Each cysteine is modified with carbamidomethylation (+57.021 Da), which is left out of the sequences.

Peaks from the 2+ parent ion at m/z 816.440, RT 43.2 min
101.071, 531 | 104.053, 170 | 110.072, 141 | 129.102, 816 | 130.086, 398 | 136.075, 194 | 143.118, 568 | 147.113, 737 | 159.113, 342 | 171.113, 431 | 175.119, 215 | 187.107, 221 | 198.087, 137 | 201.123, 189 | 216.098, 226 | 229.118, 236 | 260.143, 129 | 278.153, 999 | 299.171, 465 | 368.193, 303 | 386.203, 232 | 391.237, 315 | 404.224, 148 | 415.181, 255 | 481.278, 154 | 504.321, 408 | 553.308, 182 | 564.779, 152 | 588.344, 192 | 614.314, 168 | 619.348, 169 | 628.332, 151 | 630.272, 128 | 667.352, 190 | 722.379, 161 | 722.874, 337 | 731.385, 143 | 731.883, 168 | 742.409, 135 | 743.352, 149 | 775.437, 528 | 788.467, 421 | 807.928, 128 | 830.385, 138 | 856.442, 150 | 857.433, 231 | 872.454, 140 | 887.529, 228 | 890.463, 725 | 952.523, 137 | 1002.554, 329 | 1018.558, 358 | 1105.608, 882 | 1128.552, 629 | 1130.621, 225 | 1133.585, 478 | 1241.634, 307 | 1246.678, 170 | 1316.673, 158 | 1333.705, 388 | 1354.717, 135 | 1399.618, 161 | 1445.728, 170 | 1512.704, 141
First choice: AVQSLDKN[+0.9840]GVDLLMK
Reliability: 0.99
Other possibilities: nothing close
Mods: deamidation on N8; Formula: C70H122N18O24S; Bond coverage: 12 of 14; Organism: Homo sapiens; Observed mass: 1630.865 Da; Residues the ladder does not order: A1-V2, G9-V10
Peak annotations: 101.071 (Imm-Q); 104.053 (Imm-M); 129.102 (y1-H2O); 130.086 (y1-NH3); 143.118 (a2); 147.113 (y1); 171.113 (b2); 198.087 (int(QS-H2O)); 201.123 (int(SL)); 216.098 (int(QS)); 229.118 (int(LD)); 260.143 (y2-H2O); 278.153 (y2); 299.171 (b3); 368.193 (b4-H2O); 386.203 (b4); 391.237 (y3); 481.278 (b5-H2O); 504.321 (y4); 564.779 (b11++); 614.314 (b6); 619.348 (y5); 667.352 (y12++); 722.379 (y13-H2O++); 722.874 (y13-NH3++); 731.385 (y13++); 731.883 (y13++ isotope); 742.409 (b7); 775.437 (y7); 807.928 (p-NH3++); 857.433 (b8); 872.454 (y8-H2O); 890.463 (y8); 1018.558 (y9); 1128.552 (b11); 1133.585 (y10); 1241.634 (b12); 1246.678 (y11); 1316.673 (y12-NH3); 1333.705 (y12); 1354.717 (b13)

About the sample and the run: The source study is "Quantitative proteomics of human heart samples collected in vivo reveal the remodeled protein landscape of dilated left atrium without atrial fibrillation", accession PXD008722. The sample was sourced from Homo sapiens. Recorded for this sample: material: right atrium biopsy; clinical group: mitral valve regurgitation; fraction: 1. The protein sample was treated with trypsin for digestion. Instrument used: Q Exactive. Fragmentation used: HCD.